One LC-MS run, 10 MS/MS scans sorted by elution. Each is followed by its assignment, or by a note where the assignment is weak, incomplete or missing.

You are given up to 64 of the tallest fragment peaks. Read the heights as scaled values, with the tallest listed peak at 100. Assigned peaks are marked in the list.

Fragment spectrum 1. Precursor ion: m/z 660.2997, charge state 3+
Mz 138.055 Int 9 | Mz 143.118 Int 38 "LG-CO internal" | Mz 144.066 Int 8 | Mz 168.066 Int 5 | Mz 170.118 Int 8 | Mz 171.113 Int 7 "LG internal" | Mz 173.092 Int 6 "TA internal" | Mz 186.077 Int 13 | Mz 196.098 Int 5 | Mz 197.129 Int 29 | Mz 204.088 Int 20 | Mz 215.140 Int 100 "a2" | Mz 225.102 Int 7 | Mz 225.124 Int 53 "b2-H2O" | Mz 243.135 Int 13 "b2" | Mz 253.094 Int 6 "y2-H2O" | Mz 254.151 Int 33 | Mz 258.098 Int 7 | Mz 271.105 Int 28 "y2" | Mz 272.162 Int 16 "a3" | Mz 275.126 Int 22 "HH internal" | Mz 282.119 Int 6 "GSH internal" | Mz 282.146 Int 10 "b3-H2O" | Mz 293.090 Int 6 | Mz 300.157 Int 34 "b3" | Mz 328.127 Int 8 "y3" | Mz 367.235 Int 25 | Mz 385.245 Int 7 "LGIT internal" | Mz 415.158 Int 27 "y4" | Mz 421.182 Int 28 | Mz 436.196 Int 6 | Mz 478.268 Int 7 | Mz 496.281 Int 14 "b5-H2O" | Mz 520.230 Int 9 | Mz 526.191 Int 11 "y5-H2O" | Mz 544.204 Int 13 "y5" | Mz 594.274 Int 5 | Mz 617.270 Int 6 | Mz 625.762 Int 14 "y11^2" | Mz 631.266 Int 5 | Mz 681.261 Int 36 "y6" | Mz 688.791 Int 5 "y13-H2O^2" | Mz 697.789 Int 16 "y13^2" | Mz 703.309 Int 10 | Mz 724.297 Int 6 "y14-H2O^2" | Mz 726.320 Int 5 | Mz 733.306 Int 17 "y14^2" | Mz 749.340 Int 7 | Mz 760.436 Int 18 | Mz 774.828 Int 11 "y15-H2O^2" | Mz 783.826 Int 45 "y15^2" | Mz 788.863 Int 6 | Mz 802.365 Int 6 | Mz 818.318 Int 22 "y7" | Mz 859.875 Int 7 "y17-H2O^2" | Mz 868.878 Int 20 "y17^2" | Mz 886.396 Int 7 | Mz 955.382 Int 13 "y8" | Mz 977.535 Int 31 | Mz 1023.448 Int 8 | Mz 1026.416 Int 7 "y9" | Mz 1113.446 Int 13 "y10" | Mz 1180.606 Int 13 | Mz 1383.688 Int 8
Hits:
#1 ELGITAGSHSAHHHESGHD (confidence 99%)
PTMs: none
Molecular formula: C81H119N29O30
Mass error: +4.8 ppm
Matched intensity: 65%
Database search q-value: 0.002
Precursor neutral mass: 1977.877 Da

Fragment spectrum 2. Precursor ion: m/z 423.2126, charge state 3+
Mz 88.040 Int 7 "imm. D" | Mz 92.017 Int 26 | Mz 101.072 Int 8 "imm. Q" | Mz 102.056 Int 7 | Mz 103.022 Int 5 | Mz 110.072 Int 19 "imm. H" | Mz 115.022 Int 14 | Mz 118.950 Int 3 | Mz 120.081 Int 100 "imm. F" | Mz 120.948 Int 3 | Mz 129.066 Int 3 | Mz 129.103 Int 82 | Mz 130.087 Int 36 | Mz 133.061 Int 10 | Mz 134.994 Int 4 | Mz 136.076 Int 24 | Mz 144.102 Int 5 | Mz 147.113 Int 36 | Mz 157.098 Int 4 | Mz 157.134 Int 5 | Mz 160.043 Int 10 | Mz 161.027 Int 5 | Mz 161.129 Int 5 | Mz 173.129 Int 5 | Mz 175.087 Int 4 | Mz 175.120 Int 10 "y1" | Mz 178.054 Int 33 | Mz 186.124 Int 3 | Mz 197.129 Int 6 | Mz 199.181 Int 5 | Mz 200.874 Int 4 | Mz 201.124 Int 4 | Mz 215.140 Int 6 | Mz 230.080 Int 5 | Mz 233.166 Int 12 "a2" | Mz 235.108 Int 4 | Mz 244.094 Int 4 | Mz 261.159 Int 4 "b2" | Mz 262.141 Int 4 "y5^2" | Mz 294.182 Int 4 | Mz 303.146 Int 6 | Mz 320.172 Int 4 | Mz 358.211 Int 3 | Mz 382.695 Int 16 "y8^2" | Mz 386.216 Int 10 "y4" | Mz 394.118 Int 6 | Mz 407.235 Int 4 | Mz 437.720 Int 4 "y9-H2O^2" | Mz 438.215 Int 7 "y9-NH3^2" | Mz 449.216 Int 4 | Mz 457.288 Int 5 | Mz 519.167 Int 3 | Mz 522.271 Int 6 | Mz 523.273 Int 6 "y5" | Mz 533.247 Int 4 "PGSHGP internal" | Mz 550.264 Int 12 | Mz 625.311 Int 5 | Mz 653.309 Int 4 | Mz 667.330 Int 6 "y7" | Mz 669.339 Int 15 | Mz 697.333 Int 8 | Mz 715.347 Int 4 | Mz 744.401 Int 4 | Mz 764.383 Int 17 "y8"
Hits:
#1 LFDQPGSHGPGR (confidence 75%)
Precursor neutral mass: 1266.616 Da

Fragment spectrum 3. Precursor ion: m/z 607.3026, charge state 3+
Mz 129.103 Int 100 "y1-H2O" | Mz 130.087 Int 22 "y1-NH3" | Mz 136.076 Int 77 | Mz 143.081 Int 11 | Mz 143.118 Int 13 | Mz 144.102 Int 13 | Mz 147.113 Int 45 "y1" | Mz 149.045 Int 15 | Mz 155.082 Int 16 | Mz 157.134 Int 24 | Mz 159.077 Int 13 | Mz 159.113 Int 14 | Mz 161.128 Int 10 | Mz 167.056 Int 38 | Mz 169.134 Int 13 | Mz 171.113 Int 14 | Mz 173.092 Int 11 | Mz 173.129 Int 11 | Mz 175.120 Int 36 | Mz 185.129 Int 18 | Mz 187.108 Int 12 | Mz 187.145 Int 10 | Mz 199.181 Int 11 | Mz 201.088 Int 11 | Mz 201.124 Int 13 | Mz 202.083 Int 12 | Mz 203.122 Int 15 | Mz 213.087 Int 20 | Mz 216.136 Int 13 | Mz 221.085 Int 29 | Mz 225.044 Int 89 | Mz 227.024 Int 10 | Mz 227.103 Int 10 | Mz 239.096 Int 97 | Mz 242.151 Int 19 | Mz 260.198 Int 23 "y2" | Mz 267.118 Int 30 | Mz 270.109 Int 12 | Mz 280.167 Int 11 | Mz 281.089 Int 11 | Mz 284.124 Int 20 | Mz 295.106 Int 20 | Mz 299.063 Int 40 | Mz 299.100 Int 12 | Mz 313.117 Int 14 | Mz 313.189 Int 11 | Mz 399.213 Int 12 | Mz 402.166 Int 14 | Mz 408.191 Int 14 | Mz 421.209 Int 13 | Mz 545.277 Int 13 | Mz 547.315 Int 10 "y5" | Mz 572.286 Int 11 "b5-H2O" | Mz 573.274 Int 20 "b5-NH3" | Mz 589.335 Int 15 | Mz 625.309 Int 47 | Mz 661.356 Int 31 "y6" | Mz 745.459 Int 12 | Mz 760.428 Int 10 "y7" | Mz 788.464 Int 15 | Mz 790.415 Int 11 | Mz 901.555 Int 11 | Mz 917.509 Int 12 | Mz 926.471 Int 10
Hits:
#1 QDKAFPN(+0.98)GGGSVNSAEIK (confidence 85%)
PTMs: deamidation on N7
Molecular formula: C77H122N22O29
Mass error: +6.1 ppm
Matched intensity: 20%
Precursor neutral mass: 1818.886 Da

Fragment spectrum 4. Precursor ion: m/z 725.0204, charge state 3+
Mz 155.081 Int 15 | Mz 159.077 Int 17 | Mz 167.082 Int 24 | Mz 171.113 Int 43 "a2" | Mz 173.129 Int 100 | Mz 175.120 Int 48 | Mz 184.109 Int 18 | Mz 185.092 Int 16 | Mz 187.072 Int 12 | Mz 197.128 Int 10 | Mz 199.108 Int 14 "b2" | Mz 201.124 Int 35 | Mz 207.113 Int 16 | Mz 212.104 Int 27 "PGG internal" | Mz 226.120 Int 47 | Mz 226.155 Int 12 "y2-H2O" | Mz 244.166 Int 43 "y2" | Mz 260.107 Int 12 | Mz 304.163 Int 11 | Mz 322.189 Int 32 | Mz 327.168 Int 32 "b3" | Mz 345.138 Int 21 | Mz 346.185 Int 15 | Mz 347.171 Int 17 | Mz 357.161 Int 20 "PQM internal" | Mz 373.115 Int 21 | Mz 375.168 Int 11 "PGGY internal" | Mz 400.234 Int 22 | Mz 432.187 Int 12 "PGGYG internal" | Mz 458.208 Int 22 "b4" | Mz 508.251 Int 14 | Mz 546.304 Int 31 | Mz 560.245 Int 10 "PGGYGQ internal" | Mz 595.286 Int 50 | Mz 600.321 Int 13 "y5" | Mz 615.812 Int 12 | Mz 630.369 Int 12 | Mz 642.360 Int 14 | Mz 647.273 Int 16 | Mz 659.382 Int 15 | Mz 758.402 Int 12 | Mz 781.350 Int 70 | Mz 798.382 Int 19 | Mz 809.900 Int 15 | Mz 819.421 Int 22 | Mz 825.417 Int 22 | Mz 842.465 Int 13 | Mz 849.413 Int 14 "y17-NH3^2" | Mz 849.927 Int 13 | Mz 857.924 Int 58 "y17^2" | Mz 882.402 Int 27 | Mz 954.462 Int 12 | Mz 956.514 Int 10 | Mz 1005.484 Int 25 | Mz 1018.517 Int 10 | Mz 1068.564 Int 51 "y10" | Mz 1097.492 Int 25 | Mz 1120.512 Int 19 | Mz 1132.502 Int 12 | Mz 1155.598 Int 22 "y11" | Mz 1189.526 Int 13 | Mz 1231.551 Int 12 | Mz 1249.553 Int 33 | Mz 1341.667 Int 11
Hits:
#1 TPQMPGGYGQSPTGGRPMQPK picked at isotope +1 (confidence 90%)
PTMs: none
Molecular formula: C92H146N28O29S2
Matched intensity: 27%
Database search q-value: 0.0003
Precursor neutral mass: 2172.039 Da (M+1 peak)

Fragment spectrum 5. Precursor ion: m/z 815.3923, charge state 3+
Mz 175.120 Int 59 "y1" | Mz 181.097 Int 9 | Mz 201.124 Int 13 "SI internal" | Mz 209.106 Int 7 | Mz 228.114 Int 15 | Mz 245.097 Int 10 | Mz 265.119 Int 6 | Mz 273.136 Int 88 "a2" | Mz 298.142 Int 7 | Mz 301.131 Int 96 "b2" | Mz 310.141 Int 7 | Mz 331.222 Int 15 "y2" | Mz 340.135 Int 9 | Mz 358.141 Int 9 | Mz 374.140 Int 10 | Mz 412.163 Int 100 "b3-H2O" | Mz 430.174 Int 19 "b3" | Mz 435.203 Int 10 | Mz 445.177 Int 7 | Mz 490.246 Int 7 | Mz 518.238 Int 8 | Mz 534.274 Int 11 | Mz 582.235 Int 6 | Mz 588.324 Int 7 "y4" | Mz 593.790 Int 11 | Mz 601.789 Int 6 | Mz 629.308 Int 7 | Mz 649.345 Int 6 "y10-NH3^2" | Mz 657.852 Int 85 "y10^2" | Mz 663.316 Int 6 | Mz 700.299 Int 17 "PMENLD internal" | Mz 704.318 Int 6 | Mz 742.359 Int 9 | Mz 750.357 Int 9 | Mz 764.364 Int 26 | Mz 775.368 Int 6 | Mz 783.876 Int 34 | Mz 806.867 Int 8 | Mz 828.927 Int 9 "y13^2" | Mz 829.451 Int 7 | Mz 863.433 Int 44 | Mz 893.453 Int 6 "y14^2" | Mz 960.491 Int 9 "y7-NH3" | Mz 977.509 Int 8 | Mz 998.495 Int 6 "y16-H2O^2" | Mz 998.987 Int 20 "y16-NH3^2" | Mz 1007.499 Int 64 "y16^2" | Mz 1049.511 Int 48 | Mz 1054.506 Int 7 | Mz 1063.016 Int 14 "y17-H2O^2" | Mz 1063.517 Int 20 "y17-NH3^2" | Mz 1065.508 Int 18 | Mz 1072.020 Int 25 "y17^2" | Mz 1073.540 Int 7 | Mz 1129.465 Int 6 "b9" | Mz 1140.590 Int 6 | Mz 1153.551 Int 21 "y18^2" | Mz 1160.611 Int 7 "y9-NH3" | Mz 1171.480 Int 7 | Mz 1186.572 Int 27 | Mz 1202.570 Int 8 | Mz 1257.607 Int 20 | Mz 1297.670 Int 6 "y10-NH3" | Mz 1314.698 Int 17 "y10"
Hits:
#1 HYEPMENLDHSIFIEQERR picked at isotope +1 (confidence 99%)
PTMs: none
Molecular formula: C106H159N31O34S
Matched intensity: 61%
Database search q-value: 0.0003
Protein's organism: Kuenenia stuttgartiensis
Precursor neutral mass: 2443.155 Da (M+1 peak)

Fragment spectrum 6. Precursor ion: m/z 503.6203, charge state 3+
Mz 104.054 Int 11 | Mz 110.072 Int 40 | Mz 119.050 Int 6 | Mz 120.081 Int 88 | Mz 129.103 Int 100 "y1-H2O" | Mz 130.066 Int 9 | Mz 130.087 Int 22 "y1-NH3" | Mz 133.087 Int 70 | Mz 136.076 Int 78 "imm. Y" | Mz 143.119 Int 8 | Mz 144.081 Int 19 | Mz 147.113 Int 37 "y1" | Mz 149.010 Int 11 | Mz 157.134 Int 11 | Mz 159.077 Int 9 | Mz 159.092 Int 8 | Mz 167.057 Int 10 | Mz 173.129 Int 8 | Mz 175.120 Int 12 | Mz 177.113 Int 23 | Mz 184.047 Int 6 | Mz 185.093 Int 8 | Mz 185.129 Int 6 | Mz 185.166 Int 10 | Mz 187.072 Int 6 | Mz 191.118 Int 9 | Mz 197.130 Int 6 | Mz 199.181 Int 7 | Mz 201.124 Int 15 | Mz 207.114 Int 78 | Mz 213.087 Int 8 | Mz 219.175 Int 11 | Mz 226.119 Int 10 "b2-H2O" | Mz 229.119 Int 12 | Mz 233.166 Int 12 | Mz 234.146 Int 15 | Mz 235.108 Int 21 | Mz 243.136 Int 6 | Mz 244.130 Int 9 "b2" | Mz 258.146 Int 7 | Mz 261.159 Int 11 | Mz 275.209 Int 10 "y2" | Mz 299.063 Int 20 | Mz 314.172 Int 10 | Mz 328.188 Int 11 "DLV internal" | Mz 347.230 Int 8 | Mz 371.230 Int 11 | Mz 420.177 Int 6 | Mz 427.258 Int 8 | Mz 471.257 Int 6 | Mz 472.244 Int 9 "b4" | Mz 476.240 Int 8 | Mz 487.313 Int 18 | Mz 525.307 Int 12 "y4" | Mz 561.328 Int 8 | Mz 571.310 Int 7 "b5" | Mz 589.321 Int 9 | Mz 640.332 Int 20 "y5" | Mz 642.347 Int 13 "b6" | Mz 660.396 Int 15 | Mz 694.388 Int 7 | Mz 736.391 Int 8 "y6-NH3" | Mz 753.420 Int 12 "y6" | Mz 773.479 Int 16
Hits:
#1 DKDLVALLDSYKK picked at isotope +1 (confidence 99%)
PTMs: none
Molecular formula: C68H114N16O22
Matched intensity: 32%
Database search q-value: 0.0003
Protein's organism: Kuenenia stuttgartiensis
Precursor neutral mass: 1507.839 Da (M+1 peak)

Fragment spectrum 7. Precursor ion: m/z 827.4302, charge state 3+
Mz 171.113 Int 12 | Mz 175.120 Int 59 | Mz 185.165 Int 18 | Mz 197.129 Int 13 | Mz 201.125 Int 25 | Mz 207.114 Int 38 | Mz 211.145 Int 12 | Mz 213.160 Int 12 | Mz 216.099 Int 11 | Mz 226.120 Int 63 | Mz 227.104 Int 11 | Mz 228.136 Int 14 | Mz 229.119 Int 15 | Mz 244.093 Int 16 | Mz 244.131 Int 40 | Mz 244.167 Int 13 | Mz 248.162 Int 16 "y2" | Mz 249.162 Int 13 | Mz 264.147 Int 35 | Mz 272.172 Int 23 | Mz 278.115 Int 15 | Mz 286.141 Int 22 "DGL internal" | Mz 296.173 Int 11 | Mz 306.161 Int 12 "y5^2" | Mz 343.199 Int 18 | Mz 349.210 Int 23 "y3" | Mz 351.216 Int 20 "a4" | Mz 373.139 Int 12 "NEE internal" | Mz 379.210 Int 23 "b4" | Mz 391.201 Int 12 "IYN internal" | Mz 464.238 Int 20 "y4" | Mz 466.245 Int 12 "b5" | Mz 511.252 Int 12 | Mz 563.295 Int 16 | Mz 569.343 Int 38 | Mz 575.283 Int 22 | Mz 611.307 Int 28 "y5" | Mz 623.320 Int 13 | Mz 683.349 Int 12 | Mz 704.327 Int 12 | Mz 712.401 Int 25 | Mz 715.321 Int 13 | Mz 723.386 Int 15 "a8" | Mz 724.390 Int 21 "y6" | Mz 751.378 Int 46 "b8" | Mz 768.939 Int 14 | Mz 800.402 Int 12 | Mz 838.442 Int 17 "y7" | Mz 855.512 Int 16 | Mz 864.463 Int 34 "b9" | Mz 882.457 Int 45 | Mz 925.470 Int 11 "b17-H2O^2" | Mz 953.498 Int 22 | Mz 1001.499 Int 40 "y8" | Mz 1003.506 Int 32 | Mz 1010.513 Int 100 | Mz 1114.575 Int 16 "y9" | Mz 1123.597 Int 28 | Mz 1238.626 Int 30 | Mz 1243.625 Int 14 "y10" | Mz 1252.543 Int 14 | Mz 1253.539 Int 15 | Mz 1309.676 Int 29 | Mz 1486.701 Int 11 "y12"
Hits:
#1 AGIHSDGLLKNEEIYNIFDTTK picked at isotope +2 (confidence 98%)
PTMs: none
Molecular formula: C110H172N28O37
Matched intensity: 30%
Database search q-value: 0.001
Protein's organism: Kuenenia stuttgartiensis
Precursor neutral mass: 2479.269 Da (M+2 peak)

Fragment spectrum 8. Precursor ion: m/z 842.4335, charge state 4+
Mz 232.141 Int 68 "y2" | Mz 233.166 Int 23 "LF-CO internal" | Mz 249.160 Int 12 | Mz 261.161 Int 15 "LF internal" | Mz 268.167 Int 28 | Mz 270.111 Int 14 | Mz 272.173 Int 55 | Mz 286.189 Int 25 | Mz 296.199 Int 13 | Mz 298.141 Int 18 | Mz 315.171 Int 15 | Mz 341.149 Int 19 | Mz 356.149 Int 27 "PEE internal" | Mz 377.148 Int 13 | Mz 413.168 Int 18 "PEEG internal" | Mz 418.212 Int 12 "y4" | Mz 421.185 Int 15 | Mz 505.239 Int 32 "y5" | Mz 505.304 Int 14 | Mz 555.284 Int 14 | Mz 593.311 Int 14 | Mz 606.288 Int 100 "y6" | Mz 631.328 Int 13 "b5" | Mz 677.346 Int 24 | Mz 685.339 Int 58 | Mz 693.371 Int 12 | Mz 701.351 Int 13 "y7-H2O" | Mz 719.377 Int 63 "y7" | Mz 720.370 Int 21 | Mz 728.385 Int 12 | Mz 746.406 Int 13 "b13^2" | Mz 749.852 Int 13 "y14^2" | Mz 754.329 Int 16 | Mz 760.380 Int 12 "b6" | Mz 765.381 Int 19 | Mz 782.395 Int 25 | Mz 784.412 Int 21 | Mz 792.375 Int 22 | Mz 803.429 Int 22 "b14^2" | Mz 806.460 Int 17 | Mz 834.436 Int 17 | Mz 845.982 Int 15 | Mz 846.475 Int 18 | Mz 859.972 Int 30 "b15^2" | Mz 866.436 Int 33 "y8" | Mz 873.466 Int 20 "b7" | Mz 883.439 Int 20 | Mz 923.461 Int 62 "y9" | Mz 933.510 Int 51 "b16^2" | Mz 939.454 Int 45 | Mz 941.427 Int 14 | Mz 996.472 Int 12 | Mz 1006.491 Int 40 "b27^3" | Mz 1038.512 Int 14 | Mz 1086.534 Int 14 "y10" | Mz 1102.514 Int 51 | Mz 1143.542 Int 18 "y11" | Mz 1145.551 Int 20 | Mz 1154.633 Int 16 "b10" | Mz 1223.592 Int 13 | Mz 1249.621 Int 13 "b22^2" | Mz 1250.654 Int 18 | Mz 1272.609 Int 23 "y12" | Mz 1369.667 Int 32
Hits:
#1 VKHHEEIPIAHISNLFPEEGYGFITSADGR picked at isotope +3 (confidence 99%)
PTMs: none
Molecular formula: C152H227N41O46
Matched intensity: 49%
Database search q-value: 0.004
Protein's organism: Kuenenia stuttgartiensis
Precursor neutral mass: 3365.705 Da (M+3 peak)

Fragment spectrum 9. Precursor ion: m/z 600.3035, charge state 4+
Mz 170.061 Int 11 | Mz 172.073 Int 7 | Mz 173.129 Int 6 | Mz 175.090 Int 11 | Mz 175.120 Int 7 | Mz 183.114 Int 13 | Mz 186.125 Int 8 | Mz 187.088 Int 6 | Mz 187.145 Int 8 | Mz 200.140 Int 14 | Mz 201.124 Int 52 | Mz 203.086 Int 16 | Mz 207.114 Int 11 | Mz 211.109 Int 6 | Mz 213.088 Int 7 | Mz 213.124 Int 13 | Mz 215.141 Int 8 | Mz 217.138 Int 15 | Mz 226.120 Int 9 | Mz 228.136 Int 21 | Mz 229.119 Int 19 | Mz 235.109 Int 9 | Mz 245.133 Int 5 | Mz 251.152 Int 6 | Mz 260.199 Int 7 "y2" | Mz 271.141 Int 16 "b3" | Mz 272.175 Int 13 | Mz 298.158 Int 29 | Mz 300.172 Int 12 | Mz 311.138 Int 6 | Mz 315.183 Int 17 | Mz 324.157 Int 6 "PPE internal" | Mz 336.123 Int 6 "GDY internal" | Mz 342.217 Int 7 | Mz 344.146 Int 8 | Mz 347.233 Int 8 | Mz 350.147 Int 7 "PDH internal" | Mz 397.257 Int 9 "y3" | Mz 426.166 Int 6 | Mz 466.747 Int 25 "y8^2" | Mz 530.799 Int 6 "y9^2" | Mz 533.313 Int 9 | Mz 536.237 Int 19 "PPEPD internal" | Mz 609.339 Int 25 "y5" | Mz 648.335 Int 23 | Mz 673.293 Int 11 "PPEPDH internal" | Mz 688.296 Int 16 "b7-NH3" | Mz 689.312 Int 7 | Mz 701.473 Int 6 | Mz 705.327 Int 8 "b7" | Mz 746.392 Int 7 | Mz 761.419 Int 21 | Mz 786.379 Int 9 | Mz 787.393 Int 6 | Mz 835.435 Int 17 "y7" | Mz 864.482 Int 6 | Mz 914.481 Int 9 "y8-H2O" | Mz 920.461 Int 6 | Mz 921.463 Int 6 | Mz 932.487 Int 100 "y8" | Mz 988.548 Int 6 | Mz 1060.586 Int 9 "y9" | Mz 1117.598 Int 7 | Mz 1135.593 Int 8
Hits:
#1 VGNVGDYMAMLWKPPEPDHIK picked at isotope +1 (confidence 90%)
PTMs: none
Molecular formula: C109H165N27O30S2
Matched intensity: 36%
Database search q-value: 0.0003
Protein's organism: Kuenenia stuttgartiensis
Precursor neutral mass: 2397.185 Da (M+1 peak)

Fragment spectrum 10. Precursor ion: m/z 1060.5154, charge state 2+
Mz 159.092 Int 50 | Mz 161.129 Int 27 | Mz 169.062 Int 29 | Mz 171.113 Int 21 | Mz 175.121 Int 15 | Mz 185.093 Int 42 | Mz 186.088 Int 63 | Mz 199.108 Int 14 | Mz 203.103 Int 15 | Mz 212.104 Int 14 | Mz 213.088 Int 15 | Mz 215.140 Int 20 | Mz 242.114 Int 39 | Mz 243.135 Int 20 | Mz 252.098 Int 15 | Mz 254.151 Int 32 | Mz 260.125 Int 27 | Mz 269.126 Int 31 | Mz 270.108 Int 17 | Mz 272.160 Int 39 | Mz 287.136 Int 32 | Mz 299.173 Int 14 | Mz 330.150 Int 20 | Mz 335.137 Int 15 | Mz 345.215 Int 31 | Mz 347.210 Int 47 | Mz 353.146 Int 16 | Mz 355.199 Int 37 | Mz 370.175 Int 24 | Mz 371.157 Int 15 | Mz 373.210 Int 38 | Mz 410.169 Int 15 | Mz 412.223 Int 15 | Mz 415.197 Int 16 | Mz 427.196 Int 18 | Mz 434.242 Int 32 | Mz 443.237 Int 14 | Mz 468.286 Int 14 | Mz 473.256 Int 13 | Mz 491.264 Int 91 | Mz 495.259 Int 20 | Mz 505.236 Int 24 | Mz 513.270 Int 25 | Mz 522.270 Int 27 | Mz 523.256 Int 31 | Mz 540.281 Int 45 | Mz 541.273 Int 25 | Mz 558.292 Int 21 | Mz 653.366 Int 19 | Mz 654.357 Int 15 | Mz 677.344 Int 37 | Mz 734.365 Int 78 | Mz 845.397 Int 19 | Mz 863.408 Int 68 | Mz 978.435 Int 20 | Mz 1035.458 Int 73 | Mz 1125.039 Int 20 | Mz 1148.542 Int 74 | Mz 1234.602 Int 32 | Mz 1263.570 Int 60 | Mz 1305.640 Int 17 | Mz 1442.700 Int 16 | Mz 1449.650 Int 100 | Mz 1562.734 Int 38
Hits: no confident match
Precursor neutral mass: 2119.016 Da

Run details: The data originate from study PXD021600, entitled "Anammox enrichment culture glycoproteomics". Organisms in this study: Candidatus Kuenenia stuttgartensis and Candidatus Brocadia sapporoensis. Sample details: material: enrichment culture biomass. Proteolytic enzyme: trypsin. Mass spectrometer Q Exactive, fragmentation HCD.